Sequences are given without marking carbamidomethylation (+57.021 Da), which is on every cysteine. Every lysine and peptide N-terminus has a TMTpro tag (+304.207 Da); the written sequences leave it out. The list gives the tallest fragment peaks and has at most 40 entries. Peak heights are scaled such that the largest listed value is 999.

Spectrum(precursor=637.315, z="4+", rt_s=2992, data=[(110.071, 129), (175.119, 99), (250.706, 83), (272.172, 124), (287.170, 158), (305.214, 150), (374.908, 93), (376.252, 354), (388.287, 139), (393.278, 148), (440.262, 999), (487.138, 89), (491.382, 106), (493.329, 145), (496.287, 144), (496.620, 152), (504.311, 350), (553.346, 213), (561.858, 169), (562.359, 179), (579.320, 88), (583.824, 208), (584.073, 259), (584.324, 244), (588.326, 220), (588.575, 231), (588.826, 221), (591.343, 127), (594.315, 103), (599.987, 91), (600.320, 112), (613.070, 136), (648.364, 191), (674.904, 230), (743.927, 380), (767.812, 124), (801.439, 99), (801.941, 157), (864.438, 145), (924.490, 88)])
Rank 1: AQSGTDS[Phospho]S[Phospho]PEHKIPAPR
Estimated probability: 0.90
Next best: AQSGT[Phospho]DSS[Phospho]PEHKIPAPR 0.05
Too few site-determining ions to place the modification firmly.
Chemical formula: C90[13C]14H172N26[15N]4O39P2; Monoisotopic mass: 2545.2224 Da; Species: Mus musculus
Fragment matches (top candidate): 440.262 = y4 | 376.252 = b1 | 504.311 = b2 | 674.904 = y9^2 | 553.346 = y5 | 648.364 = b4 | 562.359 = y7^2 iso1 | 561.858 = y7^2 | 305.214 = whole tag | 864.438 = b6 | 493.329 = y6^2 | 110.071 = imm H | 591.343 = b3 | 272.172 = y2 | 175.119 = y1 | 374.908 = y7^3

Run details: Organism: Mus musculus. Recorded for this sample: material: whole brain; time: postnatal day 21; extract: phosphopeptide immunoaffinity enrichment. Cleavage enzyme: trypsin. Instrument: Orbitrap Fusion, HCD.